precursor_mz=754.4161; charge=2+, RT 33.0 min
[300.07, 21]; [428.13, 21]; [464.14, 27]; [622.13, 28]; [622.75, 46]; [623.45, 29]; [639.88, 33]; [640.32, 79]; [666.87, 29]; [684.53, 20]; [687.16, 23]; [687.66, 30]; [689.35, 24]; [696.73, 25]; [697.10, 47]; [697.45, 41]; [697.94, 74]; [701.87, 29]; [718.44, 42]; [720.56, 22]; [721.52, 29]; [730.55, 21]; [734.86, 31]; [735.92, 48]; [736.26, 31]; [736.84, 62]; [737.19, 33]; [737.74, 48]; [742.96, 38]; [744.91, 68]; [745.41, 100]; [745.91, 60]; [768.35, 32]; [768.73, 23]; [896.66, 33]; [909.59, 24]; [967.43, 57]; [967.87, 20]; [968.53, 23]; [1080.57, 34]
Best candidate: IDAQLAQSQHVVAK
Estimated confidence: very high, 99%
Alternatives: none close
Mods: none
Theoretical neutral mass: 1506.8154 Da
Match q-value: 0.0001
Precursor neutral mass: 1506.818 Da
Stretches of unproven order: S8-K14
Annotated peaks: precursor-H2O²⁺ = 745.41 | y12²⁺ = 640.32 | y13²⁺ = 697.94 | y9 = 967.43 | y10 = 1080.57 | y8 = 896.66 | y7 = 768.35 | b3 = 300.07 | b4 = 428.13

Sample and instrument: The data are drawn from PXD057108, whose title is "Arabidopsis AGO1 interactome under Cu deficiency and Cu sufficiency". The sample was prepared from Arabidopsis thaliana. Sample conditions: strain: Col-0; material: seedlings; time: 12 days growth; extract: Strep-Tactin affinity purification of TST-AGO1 complexes. For digestion, trypsin was used. Instrument used: Orbitrap Fusion. Fragmentation used: CID. Fragment tolerance: 0.5 m/z.